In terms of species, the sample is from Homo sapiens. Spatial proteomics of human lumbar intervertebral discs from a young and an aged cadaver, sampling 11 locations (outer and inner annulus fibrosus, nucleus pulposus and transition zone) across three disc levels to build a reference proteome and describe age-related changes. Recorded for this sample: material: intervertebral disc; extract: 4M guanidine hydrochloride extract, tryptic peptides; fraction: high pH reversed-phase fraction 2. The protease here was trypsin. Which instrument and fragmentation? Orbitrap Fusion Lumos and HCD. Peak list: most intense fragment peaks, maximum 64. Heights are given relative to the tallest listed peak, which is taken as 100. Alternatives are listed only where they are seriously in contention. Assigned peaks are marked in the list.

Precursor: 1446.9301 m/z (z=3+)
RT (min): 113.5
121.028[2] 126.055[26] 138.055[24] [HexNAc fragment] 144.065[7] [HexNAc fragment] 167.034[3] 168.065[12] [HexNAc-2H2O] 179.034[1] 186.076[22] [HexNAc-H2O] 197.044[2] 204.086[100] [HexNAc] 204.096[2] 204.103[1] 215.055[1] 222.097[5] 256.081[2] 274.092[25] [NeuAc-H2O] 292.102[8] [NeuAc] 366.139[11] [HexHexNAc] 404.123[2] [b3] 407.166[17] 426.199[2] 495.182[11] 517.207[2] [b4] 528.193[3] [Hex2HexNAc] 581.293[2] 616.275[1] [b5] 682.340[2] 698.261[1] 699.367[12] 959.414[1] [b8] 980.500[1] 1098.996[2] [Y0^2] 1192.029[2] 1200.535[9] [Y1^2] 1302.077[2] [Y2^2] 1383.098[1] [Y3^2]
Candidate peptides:
* DQC(cam)IVDDITYNVNDTFHK plus an N-glycan near 2142 Da; its composition is open (confidence 0.90)
Precursor neutral mass: 4337.768 Da